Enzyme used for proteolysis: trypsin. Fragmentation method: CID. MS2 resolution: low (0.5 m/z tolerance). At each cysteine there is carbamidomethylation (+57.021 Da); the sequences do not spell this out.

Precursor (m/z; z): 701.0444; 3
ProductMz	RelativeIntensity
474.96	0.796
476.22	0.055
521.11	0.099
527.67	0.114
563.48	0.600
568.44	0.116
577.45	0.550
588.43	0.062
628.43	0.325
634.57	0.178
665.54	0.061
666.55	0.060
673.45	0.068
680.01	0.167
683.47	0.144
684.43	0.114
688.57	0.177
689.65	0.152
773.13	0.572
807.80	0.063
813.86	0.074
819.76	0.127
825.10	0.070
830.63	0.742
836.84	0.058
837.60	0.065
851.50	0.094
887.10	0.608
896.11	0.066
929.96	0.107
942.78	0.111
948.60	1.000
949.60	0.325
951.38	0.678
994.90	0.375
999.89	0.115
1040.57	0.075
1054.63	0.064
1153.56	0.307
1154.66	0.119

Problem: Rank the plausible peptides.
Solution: LSQIDPERDVPYVLDTIK - 99%

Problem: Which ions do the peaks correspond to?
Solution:
476.22 → y4
688.57 → y6
851.50 → y7
948.60 → y8
474.96 → y8²⁺
773.13 → y13²⁺
830.63 → y14²⁺
887.10 → y15²⁺
951.38 → y16²⁺
634.57 → y16³⁺
994.90 → y17²⁺
1054.63 → b9
527.67 → b9²⁺
1153.56 → b10
577.45 → b10²⁺
813.86 → b14²⁺
568.44 → b10-H2O²⁺
949.60 → y8 iso1
1154.66 → b10 iso1

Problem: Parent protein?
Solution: Uroporphyrinogen decarboxylase (hemE, A6QI15), residues 111 to 128.

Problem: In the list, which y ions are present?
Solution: y4, y6, y7, y8, y13, y14, y15, y16 and y17.